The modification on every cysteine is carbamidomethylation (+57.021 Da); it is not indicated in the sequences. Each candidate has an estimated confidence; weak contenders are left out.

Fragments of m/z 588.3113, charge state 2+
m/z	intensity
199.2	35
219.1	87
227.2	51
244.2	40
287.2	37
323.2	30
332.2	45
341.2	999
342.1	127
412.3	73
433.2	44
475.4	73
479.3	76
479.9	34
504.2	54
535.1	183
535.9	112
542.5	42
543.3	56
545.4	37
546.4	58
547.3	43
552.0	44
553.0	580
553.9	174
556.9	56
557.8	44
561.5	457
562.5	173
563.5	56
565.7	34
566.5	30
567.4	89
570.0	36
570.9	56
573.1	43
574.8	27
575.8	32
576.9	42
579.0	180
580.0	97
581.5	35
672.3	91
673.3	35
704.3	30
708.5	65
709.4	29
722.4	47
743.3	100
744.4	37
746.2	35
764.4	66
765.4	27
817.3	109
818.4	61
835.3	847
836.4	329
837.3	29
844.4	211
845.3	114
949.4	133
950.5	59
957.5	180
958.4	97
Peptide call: FAITAEMAPPK
Confidence: 99%
PTMs: none; Calculated monoisotopic mass: 1174.6056 Da; Backbone bonds with an ion: 8 of 10; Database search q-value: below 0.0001; Neutral mass: 1174.608 Da; Residues whose order the peaks leave open: F1-A2, P10-K11
Fragment ions:
244.2 y2
341.2 y3
412.3 y4
543.3 y5
672.3 y6
743.3 y7
844.4 y8
957.5 y9
479.3 y9^2
219.1 b2
332.2 b3
433.2 b4
504.2 b5
764.4 b7
835.3 b8
323.2 y3-H2O
817.3 b8-H2O
579.0 parent-H2O^2
673.3 y6+i
744.4 y7+i
765.4 b7+i
818.4 b8-H2O+i
836.4 b8+i
845.3 y8+i
958.4 y9+i

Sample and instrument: The sample was sourced from Eubacterium limosum. Conditions of this sample: strain: ATCC 8486; genome: CP019962.1; material: cells; treatment: gamma-butyrobetaine as growth substrate; dose: 50 mM; medium: defined anaerobic low salt medium. Proteolysis: trypsin. MS used: Orbitrap Fusion. Fragments were measured at unit resolution, so match them within 0.5 m/z.